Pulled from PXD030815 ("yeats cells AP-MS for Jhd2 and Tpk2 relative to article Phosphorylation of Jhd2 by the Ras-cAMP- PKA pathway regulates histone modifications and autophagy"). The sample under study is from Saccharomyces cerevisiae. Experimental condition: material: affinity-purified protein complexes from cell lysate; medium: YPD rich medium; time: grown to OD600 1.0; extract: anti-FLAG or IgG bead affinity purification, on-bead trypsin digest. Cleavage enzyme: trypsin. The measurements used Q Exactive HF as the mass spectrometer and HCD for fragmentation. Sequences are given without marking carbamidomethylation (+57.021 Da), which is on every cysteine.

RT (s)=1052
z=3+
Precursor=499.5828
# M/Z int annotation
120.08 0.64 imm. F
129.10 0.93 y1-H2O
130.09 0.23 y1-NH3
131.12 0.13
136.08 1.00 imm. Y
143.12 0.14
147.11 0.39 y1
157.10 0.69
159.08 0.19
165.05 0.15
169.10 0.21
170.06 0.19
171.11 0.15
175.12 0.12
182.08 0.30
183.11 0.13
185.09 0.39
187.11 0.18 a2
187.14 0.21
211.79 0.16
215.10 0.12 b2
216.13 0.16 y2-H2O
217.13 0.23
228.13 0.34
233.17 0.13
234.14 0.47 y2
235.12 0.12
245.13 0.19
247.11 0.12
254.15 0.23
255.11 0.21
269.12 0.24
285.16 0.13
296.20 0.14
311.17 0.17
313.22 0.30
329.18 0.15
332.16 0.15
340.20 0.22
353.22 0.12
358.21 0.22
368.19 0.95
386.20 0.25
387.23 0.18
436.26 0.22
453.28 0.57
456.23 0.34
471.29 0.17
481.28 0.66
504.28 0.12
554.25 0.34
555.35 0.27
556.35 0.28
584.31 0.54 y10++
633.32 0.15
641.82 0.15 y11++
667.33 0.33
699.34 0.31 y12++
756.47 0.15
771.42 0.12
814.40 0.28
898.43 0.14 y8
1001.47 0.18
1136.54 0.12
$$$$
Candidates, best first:
* VDDLRPEFAGYSK 99%
Modified residues: none; Formula: C67H101N17O22; Error: -2.8 ppm; Source protein: Small ribosomal subunit protein RACK1 (ASC1, P38011); Protein positions: 271-283; Specificity: one end was not made by the enzyme; Order not shown by the fragments: L4-R5, P6-Y11